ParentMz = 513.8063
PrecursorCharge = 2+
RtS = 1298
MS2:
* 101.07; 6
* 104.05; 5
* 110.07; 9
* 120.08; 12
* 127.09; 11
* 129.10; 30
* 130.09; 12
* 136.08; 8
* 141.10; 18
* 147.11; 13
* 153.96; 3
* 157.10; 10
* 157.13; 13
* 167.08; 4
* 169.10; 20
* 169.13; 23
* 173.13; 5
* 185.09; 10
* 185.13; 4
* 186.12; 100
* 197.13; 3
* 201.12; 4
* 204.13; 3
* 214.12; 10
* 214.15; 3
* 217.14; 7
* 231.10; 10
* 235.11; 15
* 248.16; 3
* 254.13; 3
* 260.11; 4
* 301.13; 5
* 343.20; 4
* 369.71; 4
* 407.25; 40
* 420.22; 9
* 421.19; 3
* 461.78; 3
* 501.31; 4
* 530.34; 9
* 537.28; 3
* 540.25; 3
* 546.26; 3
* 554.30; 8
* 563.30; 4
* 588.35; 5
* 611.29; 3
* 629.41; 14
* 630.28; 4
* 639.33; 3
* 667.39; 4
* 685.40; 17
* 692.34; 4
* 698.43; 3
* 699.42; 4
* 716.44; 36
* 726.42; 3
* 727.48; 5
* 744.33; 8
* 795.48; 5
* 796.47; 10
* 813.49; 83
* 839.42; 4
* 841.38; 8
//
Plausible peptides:
1) NVPSVNRLK [99%]
PTMs: none | Molecular formula: C44H79N15O13 | Calculated mass: 1025.5982 Da | Backbone bonds with an ion: 5 of 8 | Protein: Protein FAM91A1 (Fam91a1, Q3UVG3) | Location: 313-321 | Protein's organism: Mus musculus | Observed mass: 1025.598 Da
Peak annotations:
y1-H2O: 129.10
y1-NH3: 130.09
y1: 147.11
int(PS-CO): 157.10
int(PS-H2O): 167.08
int(VP-CO): 169.13
int(PS): 185.09
a2: 186.12
int(VP): 197.13
b2: 214.12
y7^2: 407.25
y4: 530.34
int(PSVNR): 554.30
y5: 629.41
int(PSVNRL): 667.39
y6-H2O: 698.43
y6-NH3: 699.42
y6: 716.44
y7-H2O: 795.48
y7-NH3: 796.47
y7: 813.49

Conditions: The sample comes from Mus musculus. Protein digestion was performed with trypsin. Fragmentation mode: HCD.